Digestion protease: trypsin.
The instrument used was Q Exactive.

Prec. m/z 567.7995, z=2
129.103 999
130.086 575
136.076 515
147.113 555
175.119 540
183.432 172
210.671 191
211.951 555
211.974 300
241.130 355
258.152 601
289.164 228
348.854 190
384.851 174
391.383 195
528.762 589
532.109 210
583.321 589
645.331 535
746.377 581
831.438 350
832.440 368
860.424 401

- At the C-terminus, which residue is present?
  Lysine [K].

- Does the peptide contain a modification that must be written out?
  No, there is none to report.

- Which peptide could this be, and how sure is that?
  TRVPEYNQK
Confidence in the match: firm

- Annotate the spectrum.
  129.10: y(1)-H2O
130.09: y(1)-NH3
136.08: imm(Y)
147.11: y(1)
241.13: b(2)-NH3
258.15: b(2)
583.32: b(5)
746.38: b(6)
860.42: b(7)

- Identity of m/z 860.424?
  The ion at m/z 860.424 is b(7), corresponding to the first 7 residues (TRVPEYN), charge 1+.

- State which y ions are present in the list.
  y1.